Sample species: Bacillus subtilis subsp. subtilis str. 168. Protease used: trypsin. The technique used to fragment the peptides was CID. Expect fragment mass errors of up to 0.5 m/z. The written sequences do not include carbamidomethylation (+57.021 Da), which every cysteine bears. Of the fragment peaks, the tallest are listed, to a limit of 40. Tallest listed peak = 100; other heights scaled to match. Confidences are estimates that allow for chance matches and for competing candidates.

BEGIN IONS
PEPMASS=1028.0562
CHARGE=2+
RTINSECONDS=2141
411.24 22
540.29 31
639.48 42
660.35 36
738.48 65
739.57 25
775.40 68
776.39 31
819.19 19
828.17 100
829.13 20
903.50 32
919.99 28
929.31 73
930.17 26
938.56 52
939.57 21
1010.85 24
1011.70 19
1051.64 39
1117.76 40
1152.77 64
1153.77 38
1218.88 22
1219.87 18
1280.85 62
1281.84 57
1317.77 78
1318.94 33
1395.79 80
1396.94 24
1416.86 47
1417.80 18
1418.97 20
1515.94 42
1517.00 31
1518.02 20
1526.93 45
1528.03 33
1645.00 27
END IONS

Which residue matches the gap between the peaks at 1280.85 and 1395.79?
Measured gap 114.94 versus residue mass 115.03: a match to aspartate (D).

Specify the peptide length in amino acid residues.
18 residues.

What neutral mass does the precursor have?
2054.098 Da [(m/z − 1.00728) × 2].

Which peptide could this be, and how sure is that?
VVSDKMDKTITVVVETYK
Probability: 99%

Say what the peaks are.
411.24 y3 | 540.29 y4 | 639.48 y5 | 738.48 y6 | 938.56 y8 | 1051.64 y9 | 1152.77 y10 | 1280.85 y11 | 1395.79 y12 | 1526.93 y13 | 828.17 y14++ | 929.31 y16++ | 660.35 b6 | 775.40 b7 | 903.50 b8 | 1117.76 b10 | 1218.88 b11 | 1317.77 b12 | 1416.86 b13 | 1515.94 b14 | 1645.00 b15 | 819.19 y14-H2O++ | 919.99 y16-H2O++ | 739.57 y6 isotope | 776.39 b7 isotope | 939.57 y8 isotope | 1153.77 y10 isotope | 1219.87 b11 isotope | 1281.84 y11 isotope | 1318.94 b12 isotope | 1396.94 y12 isotope | 1417.80 b13 isotope | 1517.00 b14 isotope | 1528.03 y13 isotope